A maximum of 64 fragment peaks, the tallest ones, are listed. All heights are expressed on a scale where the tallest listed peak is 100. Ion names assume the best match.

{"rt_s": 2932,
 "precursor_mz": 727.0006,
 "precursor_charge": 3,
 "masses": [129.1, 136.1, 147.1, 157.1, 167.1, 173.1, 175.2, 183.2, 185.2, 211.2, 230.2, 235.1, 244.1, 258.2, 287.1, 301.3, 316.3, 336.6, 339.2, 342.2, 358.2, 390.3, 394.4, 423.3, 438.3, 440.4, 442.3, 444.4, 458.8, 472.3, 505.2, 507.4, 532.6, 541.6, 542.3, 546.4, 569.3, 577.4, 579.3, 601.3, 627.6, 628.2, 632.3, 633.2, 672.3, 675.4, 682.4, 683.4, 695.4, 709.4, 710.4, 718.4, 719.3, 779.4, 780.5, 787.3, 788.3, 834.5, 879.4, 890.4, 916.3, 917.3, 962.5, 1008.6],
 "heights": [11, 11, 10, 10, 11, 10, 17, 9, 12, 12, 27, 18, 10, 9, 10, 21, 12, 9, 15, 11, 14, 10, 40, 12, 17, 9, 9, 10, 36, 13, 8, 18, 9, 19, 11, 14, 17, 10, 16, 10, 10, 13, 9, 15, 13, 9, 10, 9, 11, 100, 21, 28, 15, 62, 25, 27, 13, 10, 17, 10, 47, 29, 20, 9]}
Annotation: 147.1 (y1 +K), 438.3 (y3 +YQ), 569.3 (y4 +M), 682.4 (y5 +L), 779.4 (y6 +P), 390.3 (y6(2+)), 632.3 (y11(2+)), 358.2 (b3 +[Delta:H(2)C(2)]-HGH), 601.3 (b5 +NE), 301.3 (b5(2+)), 672.3 (b6 +A), 336.6 (b6(2+)), 787.3 (b7 +D), 394.4 (b7(2+)), 916.3 (b8 +E), 458.8 (b8(2+)), 507.4 (b9(2+) +P), 890.4 (y7-17), 577.4 (b11-18(2+)), 1008.6 (y8 or y18(2+)), 136.1 (imm. Y), 780.5 (y6 isotope), 788.3 (b7 isotope), 917.3 (b8 isotope)
Interpretation: [Delta:H(2)C(2)]-HGHNEADEPSATQPLMYQK - 0.85
Calculated mass: 2177.9800 Da
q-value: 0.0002
Observed mass: 2177.980 Da

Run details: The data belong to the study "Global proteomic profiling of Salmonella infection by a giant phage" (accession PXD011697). Species: Salmonella phage SPN3US. The sample: material: cells; medium: M9CA medium with glucose. Protein cleavage by trypsin. Source instrument: Orbitrap Fusion Lumos. Fragments were measured at unit resolution, so match them within 0.5 m/z.